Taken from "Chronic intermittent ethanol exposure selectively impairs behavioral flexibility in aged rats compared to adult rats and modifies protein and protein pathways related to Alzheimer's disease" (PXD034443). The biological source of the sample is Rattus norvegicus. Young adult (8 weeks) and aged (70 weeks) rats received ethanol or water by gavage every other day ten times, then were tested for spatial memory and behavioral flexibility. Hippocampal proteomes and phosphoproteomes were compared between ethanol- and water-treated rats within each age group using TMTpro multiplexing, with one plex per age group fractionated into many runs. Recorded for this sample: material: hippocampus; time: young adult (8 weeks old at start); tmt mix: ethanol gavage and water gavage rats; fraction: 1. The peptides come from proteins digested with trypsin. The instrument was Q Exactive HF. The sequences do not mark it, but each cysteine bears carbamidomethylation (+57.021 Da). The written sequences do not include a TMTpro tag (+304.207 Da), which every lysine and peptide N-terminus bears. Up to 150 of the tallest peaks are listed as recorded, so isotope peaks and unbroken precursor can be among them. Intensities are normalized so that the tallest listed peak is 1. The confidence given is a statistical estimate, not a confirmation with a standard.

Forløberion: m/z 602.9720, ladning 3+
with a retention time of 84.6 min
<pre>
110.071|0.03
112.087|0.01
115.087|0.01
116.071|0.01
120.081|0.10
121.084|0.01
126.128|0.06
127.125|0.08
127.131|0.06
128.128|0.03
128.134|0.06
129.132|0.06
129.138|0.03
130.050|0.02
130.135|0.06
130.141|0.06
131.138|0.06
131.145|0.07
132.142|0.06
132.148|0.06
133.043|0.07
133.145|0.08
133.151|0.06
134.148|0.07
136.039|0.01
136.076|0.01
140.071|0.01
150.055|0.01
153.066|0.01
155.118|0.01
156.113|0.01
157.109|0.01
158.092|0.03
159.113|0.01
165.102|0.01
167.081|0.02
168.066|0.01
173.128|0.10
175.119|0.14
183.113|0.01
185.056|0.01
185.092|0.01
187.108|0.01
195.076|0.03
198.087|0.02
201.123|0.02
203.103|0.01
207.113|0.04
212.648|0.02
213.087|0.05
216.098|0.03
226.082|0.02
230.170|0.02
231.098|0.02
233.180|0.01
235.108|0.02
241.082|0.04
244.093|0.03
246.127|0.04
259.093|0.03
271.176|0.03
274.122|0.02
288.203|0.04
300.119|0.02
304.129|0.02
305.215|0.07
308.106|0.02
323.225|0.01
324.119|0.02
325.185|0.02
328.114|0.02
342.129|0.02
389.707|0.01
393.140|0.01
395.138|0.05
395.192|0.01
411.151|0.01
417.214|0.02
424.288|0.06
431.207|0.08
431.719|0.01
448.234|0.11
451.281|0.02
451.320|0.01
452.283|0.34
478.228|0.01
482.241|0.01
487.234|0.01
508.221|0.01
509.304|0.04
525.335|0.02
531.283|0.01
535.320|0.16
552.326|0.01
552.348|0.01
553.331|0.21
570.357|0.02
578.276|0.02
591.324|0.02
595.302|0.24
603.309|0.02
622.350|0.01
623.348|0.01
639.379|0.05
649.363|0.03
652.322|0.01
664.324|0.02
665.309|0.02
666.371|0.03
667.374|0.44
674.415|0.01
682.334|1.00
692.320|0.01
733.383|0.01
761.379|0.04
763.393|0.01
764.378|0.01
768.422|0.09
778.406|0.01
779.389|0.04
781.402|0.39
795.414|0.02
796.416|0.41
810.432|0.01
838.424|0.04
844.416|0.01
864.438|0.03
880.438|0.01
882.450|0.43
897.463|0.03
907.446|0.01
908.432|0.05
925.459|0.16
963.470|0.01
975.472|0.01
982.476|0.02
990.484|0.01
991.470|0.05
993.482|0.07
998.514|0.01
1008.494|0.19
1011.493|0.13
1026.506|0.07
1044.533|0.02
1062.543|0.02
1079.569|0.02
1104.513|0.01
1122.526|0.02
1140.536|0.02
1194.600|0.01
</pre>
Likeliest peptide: FTNEETVSFCLR
Match probability: 0.99
Modified residues: only the fixed ones | Theoretical neutral mass: 1805.8943 Da | Share of listed intensity explained: 88% | Protein's organism: Rattus norvegicus | Observed mass: 1805.894 Da
Ions assigned:
112.087 → Imm-R-NH3
120.081 → Imm-F
121.084 → Imm-F+i
126.128 → reporter
127.125 → reporter
127.131 → reporter
128.128 → reporter
128.134 → reporter
129.132 → reporter
129.138 → reporter
130.135 → reporter
130.141 → reporter
131.138 → reporter
131.145 → reporter
132.142 → reporter
132.148 → reporter
133.043 → Imm-C(cam)
133.145 → reporter
133.151 → reporter
134.148 → reporter
157.109 → y1-H2O
158.092 → y1-NH3
159.113 → VS-CO internal
173.128 → TV-CO internal
175.119 → y1
183.113 → TV-H2O internal
187.108 → VS internal
198.087 → TN-H2O internal
201.123 → TV internal
203.103 → ET-CO internal
207.113 → SF-CO internal
213.087 → ET-H2O internal
216.098 → TN internal
226.082 → NE-H2O internal
231.098 → ET internal
235.108 → SF internal
241.082 → EE-H2O internal
244.093 → NE internal
246.127 → CL-CO internal
259.093 → EE internal
271.176 → y2-NH3
274.122 → CL internal
288.203 → y2
305.215 → tag ion
308.106 → FC internal
395.138 → SFC internal
424.288 → a1
431.207 → y3-NH3
448.234 → y3
452.283 → b1
508.221 → SFCL internal
525.335 → a2
535.320 → b2-H2O
553.331 → b2
578.276 → y4-NH3
595.302 → y4
639.379 → a3
649.363 → b3-H2O
664.324 → y5-H2O
665.309 → y5-NH3
667.374 → b3
682.334 → y5
763.393 → y6-H2O
764.378 → y6-NH3
768.422 → a4
778.406 → b4-H2O
779.389 → b4-NH3
781.402 → y6
796.416 → b4
864.438 → y7-H2O
882.450 → y7
897.463 → a5
907.446 → b5-H2O
908.432 → b5-NH3
925.459 → b5
993.482 → y8-H2O
998.514 → a6
1008.494 → b6-H2O
1011.493 → y8
1026.506 → b6
1122.526 → y9-H2O
1140.536 → y9
1194.600 → b8-H2O